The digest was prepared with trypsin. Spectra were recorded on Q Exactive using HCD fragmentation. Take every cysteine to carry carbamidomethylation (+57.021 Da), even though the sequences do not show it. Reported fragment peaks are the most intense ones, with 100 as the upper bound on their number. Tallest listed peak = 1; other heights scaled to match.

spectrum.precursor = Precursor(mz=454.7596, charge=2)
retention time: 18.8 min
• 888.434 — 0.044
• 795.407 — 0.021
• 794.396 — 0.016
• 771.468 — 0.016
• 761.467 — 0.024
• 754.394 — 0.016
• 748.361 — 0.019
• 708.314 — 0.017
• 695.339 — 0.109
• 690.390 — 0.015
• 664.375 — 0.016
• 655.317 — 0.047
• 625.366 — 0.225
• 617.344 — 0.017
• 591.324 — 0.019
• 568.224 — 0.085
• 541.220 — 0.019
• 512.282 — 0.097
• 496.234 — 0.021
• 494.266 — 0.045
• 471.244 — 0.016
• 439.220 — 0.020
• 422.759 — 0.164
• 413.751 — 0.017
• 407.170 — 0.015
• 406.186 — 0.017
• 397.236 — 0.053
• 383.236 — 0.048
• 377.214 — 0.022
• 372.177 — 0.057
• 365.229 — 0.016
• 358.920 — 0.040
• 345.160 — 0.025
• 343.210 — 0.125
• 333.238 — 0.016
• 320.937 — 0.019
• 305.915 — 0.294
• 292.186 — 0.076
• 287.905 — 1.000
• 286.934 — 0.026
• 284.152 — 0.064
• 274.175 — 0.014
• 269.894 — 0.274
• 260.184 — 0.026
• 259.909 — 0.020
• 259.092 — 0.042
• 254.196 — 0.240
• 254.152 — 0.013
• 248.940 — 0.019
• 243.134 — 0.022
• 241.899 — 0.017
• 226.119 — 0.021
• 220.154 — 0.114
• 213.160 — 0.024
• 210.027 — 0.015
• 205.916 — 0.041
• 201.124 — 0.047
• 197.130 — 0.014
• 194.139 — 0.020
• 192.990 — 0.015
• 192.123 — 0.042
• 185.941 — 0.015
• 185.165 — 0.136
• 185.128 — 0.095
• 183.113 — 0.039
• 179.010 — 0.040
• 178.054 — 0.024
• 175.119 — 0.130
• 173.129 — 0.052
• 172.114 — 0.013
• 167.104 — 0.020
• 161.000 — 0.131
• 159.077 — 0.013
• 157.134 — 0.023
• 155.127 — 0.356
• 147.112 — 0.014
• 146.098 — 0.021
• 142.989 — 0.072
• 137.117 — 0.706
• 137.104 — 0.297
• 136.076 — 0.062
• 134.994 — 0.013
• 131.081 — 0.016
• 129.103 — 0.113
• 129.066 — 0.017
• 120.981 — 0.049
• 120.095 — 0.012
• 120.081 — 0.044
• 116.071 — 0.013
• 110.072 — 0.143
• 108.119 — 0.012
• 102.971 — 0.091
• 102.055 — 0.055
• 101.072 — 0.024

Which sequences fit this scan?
{"M(ox)K(+8)IEEVK(+8)": 0.99}

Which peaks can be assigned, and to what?
102.055: imm E | 137.117: y1-H2O | 155.127: y1 | 220.154: b2-CH4SO | 254.196: y2 | 284.152: b2 | 333.238: b3-CH4SO | 365.229: y3-H2O | 383.236: y3 | 397.236: b3 | 422.759: parent-CH4SO^2 | 494.266: y4-H2O | 512.282: y4 | 591.324: b5-CH4SO | 625.366: y5 | 655.317: b5 | 690.390: b6-CH4SO | 754.394: b6

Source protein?
RuvB-like 1 (RUVBL1, Q9Y265, Homo sapiens), residues 1 to 7.